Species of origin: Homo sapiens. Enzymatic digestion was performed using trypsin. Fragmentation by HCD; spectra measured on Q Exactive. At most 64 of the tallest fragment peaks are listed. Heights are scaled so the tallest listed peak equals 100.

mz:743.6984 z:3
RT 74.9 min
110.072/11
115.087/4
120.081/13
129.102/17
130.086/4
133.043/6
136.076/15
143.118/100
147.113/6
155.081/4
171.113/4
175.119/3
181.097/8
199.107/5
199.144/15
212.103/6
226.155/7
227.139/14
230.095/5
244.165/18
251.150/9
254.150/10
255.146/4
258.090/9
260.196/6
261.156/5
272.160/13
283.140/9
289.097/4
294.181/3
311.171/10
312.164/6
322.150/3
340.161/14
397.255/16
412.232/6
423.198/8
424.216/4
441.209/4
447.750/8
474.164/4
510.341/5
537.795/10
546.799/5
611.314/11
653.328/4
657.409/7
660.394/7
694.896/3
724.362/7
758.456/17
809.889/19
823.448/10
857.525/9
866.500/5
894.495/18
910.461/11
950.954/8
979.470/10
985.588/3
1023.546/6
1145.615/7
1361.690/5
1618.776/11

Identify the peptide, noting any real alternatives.
(cam)-ITGPGGAPC(cam)SEC(cam)QVTFIHLK (prob. 0.85)

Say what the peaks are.
147.113 [y1] | 260.196 [y2] | 397.255 [y3] | 510.341 [y4] | 657.409 [y5] | 758.456 [y6] | 857.525 [y7] | 985.588 [y8] | 1145.615 [y9] | 1361.690 [y11] | 1618.776 [y13] | 809.889 [y13 2+] | 950.954 [y17 2+] | 979.470 [y18 2+] | 171.113 [b1] | 272.160 [b2] | 611.314 [b7] | 129.102 [y1-H2O] | 130.086 [y1-NH3] | 254.150 [b2-H2O] | 311.171 [b3-H2O] | 143.118 [a1] | 244.165 [a2] | 155.081 [GP internal] | 212.103 [GPG internal] | 230.095 [PC(cam)-CO internal] | 251.150 [IH internal] | 258.090 [PC(cam) internal] | 283.140 [PGGA internal] | 289.097 [C(cam)Q internal] | 474.164 [PC(cam)SE internal] | 110.072 [imm. H] | 120.081 [imm. F] | 133.043 [imm. C(cam)]

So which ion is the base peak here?
m/z 143.118 represents a1, namely the first residue (I), charge 1+, minus CO.

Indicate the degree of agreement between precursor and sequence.
Calculation gives m/z 743.6979, hence an error of +0.7 ppm.